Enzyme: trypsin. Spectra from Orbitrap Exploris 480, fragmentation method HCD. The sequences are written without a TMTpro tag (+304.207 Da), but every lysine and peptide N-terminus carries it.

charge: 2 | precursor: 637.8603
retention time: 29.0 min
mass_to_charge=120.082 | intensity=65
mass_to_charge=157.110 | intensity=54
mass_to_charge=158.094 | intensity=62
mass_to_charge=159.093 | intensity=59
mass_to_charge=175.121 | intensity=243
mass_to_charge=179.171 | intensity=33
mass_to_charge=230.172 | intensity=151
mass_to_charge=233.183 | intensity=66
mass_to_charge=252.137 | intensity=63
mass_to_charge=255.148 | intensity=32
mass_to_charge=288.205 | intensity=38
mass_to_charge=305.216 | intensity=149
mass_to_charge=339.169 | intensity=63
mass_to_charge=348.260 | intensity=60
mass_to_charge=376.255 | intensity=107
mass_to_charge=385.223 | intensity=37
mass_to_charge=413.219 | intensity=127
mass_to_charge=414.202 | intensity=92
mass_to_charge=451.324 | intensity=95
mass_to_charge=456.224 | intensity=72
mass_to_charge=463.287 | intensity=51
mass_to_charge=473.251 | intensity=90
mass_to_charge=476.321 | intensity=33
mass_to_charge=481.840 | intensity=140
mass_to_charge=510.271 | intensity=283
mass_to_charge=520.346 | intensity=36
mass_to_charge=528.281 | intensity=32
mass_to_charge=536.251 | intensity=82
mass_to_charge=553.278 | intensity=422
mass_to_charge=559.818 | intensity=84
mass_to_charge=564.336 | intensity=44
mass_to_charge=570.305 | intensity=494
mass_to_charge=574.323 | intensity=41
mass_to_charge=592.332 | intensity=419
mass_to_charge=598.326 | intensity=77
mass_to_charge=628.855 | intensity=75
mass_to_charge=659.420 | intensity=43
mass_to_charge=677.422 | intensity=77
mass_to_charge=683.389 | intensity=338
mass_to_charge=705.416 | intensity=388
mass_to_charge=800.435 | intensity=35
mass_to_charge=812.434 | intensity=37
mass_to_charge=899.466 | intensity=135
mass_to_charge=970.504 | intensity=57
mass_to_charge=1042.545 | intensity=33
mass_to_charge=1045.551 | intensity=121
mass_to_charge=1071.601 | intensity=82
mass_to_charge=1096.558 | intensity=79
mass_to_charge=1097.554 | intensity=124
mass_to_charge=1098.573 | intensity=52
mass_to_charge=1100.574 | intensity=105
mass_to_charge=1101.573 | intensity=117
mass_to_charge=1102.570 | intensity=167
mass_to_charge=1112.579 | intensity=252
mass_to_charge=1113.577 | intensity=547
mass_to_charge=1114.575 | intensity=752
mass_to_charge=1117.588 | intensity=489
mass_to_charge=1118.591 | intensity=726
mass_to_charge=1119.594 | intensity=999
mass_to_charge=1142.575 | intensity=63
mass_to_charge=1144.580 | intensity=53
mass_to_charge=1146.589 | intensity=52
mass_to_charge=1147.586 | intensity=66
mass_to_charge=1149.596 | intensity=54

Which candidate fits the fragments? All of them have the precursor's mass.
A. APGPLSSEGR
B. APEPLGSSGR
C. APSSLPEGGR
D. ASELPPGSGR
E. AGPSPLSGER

Answer: D

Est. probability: 99%
Annotation: y1 (175.121) | y5 (473.251) | y6 (570.305) | y7 (683.389) | y8 (812.434) | y9 (899.466) | b1 (376.255) | b2 (463.287) | b3 (592.332) | b4 (705.416) | y1-H2O (157.110) | y1-NH3 (158.094) | y5-NH3 (456.224) | y6-NH3 (553.278) | b3-H2O (574.323) | a1 (348.260) | a3 (564.336) | a4 (677.422) | precursor-H2O^2+ (628.855) | internal-PPG (252.137) | internal-PPGS (339.169) | tag ion (305.216)